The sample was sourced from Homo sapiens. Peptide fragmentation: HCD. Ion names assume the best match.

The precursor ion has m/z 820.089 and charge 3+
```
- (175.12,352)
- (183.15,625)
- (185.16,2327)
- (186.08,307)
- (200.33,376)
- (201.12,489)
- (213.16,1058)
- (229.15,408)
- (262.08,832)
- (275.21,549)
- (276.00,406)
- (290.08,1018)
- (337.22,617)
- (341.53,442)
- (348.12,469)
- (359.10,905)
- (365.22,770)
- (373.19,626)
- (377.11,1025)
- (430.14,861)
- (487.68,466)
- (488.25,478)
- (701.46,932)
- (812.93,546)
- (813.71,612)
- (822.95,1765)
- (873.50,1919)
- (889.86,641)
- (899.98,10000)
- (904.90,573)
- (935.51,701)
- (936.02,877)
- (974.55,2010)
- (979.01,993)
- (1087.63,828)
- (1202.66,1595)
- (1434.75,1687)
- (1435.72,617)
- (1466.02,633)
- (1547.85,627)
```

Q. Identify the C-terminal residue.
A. K = lysine.

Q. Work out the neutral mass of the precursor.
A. It is 2457.245 Da, since (m/z − 1.00728) × 3 gives that value.

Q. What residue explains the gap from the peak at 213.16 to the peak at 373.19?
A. It works out to 160.03, which fits cysteine (C) with carbamidomethylation (residue mass 160.03).

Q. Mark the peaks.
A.
* 275.21 = y_2 +KK
* 701.46 = y_6
* 873.50 = y_8 +GD
* 974.55 = y_9 +T
* 1087.63 = y_10 +L
* 1202.66 = y_11 +D
* 1434.75 = y_13 +TM
* 1547.85 = y_14 +I
* 822.95 = y_15++ +P
* 899.98 = y_17++ +PG
* 935.51 = y_18++ +A
* 979.01 = y_19++ +S
* 213.16 = b_2 +LV
* 373.19 = b_3 +C(+57.02)
* 185.16 = a_2
* 262.08 = C(+57.02)E-CO internal
* 290.08 = C(+57.02)E internal
* 359.10 = C(+57.02)ES-H2O internal
* 365.22 = PGPI internal
* 377.11 = C(+57.02)ES internal
* 936.02 = y_18++ M+1

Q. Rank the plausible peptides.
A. LVC(+57.02)ESAPGPITMDLTGDLEALKK
Estimated probability: 99%

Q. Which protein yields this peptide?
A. Rho GDP-dissociation inhibitor 2 (ARHGDIB, P52566), residues 74 to 96.